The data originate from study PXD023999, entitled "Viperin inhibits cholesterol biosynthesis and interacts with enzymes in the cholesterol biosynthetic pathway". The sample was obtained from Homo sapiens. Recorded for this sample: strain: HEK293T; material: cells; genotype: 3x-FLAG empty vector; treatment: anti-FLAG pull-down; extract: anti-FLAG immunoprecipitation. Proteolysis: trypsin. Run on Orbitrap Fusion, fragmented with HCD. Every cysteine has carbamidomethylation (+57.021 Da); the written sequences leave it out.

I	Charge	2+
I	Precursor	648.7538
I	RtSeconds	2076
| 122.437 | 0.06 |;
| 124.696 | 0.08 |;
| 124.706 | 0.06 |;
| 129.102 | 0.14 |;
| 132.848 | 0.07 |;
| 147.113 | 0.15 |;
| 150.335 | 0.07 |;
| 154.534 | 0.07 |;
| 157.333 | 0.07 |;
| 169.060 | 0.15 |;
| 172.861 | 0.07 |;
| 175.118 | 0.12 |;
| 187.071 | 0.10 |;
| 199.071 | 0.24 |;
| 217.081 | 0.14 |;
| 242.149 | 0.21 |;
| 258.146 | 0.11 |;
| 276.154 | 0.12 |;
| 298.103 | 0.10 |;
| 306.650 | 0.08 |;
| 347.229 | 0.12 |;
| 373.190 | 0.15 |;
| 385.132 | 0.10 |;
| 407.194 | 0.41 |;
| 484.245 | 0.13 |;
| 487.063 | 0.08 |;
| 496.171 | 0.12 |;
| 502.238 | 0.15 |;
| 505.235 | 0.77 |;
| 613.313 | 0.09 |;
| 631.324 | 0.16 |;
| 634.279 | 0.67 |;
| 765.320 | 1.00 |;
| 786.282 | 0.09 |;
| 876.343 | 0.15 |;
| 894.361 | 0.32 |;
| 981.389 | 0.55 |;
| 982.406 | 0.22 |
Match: EGESEMEGGSER (near certain, 99%)
Modifications: none
Molecular formula: C48H77N15O25S
Monoisotopic mass: 1295.4936 Da
Precursor mass error: -0.4 ppm
Share of listed intensity explained: 59%
Cleavages seen: 7 of 11
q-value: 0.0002
Source protein: Transcription elongation factor A protein-like 4 (TCEAL4, Q96EI5)
Position in protein: 79-90
Species: Homo sapiens
Observed mass: 1295.493 Da
Order not fixed by the main ion series: E1-G2, G8-E11
Marked peaks: 765.320 y7 | 505.235 y5 | 634.279 y6 | 981.389 y9 | 894.361 y8 | 199.071 int(ES-H2O) | 169.060 b2-H2O | 876.343 y8-H2O | 217.081 int(ES) | 175.118 y1 | 187.071 b2 | 298.103 b3-H2O | 385.132 b4-H2O